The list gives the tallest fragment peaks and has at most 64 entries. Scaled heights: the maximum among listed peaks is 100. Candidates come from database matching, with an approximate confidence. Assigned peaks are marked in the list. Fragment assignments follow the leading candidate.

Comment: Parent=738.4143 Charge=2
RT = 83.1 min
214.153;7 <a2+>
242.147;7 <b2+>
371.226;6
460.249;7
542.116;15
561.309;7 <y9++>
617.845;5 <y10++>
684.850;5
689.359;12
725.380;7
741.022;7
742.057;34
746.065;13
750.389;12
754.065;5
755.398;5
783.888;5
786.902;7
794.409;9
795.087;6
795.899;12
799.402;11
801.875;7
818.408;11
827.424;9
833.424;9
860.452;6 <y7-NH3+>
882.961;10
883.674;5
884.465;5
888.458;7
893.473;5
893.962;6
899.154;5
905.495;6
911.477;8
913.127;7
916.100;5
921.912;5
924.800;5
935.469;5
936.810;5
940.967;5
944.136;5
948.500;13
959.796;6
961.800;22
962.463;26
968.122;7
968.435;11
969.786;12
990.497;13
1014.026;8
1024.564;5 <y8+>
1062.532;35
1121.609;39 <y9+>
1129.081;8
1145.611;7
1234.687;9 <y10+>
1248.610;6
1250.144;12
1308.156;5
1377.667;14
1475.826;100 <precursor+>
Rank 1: QILPFLDFDVIR, strong
Calculated mass: 1474.8184 Da
Cleavages seen: 3 of 11
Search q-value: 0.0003
Precursor neutral mass: 1474.814 Da
Order not shown by the fragments: Q1-I2, F5-R12

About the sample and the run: The sample analysed here came from Cuniculiplasma divulgatum. Experimental condition: strain: S5 (JCM 30642T); material: cells; medium: modified DSMZ medium 88. Cleaved with trypsin.